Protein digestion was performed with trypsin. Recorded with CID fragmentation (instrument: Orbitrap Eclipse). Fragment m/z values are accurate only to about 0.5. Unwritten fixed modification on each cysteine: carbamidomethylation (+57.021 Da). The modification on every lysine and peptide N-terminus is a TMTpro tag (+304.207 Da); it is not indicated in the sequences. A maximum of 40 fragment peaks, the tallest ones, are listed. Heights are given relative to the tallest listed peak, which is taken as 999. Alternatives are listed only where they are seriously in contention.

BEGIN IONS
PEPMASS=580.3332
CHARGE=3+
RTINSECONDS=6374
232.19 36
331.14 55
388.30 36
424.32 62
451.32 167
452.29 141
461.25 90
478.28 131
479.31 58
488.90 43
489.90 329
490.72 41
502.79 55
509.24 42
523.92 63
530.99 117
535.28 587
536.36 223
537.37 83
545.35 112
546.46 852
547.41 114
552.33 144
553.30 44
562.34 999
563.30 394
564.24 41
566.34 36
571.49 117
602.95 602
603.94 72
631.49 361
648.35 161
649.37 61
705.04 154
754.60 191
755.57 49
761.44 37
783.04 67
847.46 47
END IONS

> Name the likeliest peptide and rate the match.
VSDLQMLLGFVGR - 99%

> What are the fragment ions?
232.19 y2 | 331.14 y3 | 461.25 y4-NH3 | 478.28 y4 | 479.31 y4 iso1 | 489.90 b6++ | 535.28 y5 | 536.36 y5 iso1 | 546.46 b7++ | 602.95 b8++ | 631.49 b9++ | 648.35 y6 | 649.37 y6 iso1 | 705.04 b10++ | 754.60 b11++ | 761.44 y7 | 783.04 b12++ | 847.46 b5